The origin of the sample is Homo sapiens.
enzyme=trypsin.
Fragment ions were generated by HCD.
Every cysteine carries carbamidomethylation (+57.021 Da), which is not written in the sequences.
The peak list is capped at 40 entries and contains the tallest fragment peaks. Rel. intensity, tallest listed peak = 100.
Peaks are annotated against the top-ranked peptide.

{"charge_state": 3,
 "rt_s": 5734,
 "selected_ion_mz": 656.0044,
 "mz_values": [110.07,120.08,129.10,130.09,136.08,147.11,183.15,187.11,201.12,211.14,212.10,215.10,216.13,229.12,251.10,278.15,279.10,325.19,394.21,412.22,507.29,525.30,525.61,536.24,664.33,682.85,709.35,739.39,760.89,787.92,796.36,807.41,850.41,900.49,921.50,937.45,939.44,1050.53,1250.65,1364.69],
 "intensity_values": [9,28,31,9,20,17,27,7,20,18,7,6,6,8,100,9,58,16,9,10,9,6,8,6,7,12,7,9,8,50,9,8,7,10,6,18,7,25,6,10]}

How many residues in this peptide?
Number of residues: 16.

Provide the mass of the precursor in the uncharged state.
1964.991 Da, where the mass equals 3 times (m/z − 1.00728).

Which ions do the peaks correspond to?
147.11,y1+ +K
278.15,y2+ +M
536.24,y4+ +EE
664.33,y5+ +K
850.41,y6+ +W
937.45,y7+ +S
1050.53,y8+ +L
1250.65,y10+ +SI
1364.69,y11+ +N
682.85,y11++
739.39,y12++ +L
787.92,y13++ +P
525.61,y13+++
279.10,b2+ +DY
129.10,y1-H2O+
130.09,y1-NH3+
251.10,a2+
183.15,int. IP-CO
201.12,int. SI
211.14,int. IP
325.19,int. PLN
412.22,int. PLNS
525.30,int. PLNSI
136.08,Y immonium

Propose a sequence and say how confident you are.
{"DYIPLNSILSWKEEMK": "99%"}